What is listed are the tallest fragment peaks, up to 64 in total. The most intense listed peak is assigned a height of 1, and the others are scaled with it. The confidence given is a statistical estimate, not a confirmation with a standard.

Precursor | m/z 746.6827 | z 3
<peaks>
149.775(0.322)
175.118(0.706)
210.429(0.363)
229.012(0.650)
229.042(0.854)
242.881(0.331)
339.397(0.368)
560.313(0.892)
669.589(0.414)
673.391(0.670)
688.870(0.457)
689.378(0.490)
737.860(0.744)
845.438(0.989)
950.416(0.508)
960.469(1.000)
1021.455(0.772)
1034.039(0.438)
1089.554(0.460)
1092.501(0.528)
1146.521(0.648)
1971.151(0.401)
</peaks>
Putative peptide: STPHLDGAGGGAAGEDGDLGLGSAR - very likely
Modified residues: none; Share of listed intensity explained: 52%; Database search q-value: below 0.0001; Species: Homo sapiens; Measured neutral mass: 2237.026 Da; Residues the ladder does not order: S1-G11, G14-E15, G17-D18, G20-A24
What each peak is: 960.469 = y10, 845.438 = y9, 560.313 = y6, 1021.455 = b12, 175.118 = y1, 673.391 = y7, 1146.521 = y12, 1092.501 = b13, 950.416 = b11

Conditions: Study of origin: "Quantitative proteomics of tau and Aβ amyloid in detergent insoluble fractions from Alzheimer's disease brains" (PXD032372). The sample was taken from Homo sapiens. Proteolysis was carried out with trypsin. Mass spectrometer: Orbitrap Eclipse. Fragmentation method: HCD.